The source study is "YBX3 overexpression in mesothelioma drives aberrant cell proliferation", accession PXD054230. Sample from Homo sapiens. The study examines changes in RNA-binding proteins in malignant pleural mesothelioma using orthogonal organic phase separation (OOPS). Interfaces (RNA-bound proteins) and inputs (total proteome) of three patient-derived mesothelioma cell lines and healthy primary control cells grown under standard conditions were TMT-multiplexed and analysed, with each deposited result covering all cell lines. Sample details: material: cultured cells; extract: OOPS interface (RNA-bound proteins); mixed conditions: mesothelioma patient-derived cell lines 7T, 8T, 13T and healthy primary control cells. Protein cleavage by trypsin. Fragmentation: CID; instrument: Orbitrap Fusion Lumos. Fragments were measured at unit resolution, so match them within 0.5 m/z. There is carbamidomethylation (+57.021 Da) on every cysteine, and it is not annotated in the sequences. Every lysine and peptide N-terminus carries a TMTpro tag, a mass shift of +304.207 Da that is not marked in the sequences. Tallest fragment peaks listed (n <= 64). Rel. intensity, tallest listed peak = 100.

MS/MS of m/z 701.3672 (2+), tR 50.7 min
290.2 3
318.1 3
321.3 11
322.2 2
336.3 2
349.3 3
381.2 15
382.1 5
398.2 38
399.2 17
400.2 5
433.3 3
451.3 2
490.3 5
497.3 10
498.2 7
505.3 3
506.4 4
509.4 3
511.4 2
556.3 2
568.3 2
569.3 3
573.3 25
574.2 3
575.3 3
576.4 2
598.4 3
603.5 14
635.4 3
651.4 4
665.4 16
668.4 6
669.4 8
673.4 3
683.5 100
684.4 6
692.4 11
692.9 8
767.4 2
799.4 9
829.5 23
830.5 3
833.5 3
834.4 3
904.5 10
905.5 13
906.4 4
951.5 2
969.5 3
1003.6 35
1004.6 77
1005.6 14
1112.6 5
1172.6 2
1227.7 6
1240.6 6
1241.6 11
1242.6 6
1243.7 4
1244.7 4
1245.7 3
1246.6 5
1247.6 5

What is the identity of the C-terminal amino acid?
R = arginine.

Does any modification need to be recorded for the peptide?
No, nothing to report.

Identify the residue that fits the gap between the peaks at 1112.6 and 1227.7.
Between the peaks lies a gap of 115.1, matching aspartate (D), for which the residue mass is 115.0.

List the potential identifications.
GAGLPEPGEDR
Posterior probability: 0.99

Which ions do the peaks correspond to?
290.2	y2
433.3	b2
490.3	b3
556.3	y5-NH3
573.3	y5
574.2	y5 M+1
575.3	a4
603.5	b4
692.4	p-H2O++
799.4	y7
829.5	b6
830.5	b6 M+1
951.5	y9-H2O
969.5	y9
1112.6	b9
1227.7	b10

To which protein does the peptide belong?
Coiled-coil domain-containing protein 9B (CCDC9B, Q6ZUT6), residues 481 to 491.

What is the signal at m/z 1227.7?
m/z 1227.7 corresponds to b10, i.e. the first 10 residues (GAGLPEPGED), charge 1+.

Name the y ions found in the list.
y2, y5, y7 and y9.

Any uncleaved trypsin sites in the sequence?
Missed cleavages: none.